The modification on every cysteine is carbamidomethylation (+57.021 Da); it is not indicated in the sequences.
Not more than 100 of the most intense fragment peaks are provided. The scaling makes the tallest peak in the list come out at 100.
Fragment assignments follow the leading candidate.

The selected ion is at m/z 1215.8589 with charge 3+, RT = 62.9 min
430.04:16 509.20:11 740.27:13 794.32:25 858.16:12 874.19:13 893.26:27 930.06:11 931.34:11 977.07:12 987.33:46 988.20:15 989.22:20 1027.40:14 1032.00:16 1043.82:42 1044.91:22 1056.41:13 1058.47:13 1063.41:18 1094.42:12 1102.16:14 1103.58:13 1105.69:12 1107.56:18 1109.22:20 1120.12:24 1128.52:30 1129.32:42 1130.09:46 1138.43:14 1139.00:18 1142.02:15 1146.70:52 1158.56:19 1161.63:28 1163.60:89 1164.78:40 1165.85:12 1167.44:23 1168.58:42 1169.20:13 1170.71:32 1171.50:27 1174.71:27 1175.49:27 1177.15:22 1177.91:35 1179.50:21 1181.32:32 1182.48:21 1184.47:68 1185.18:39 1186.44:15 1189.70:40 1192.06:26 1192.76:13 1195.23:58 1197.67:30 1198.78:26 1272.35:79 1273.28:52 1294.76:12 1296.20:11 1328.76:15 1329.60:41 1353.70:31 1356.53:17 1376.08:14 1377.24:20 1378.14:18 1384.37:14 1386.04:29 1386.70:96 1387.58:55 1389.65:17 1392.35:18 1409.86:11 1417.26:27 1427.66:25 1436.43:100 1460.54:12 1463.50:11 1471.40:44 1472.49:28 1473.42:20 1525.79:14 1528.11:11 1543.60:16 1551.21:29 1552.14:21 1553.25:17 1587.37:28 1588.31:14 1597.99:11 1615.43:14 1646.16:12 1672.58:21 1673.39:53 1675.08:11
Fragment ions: 1436.43 y24²⁺; 1386.70 y23²⁺; 1272.35 y21²⁺; 1184.47 y9; 1673.39 y29²⁺; 1043.82 y16²⁺; 1129.32 y18²⁺; 1587.37 y27²⁺; 893.26 y7; 794.32 y6; 1672.58 b17 or b30²⁺; 989.22 b10; 1377.24 b25²⁺; 1389.65 b14; 1186.44 y19²⁺; 1056.41 y8; 874.19 b9; 1094.42 b21²⁺; 930.06 y14²⁺
Best candidate: NGEGDACAVDIDGDGILN[Deamidated]ERDNCQYVYNVDQR
Confidence in the match: tentative, 60%
Other contenders: NGEGDACAVDIDGDGILNERDN[Deamidated]CQYVYNVDQR (speculative, 20%); NGEGDACAVDIDGDGILNERDNCQ[Deamidated]YVYNVDQR (speculative, 15%)
The doubt is over which residue is modified.
Neutral mass: 3644.555 Da

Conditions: For digestion, trypsin was used. Fragmented using CID. Fragments were measured at unit resolution, so match them within 0.5 m/z.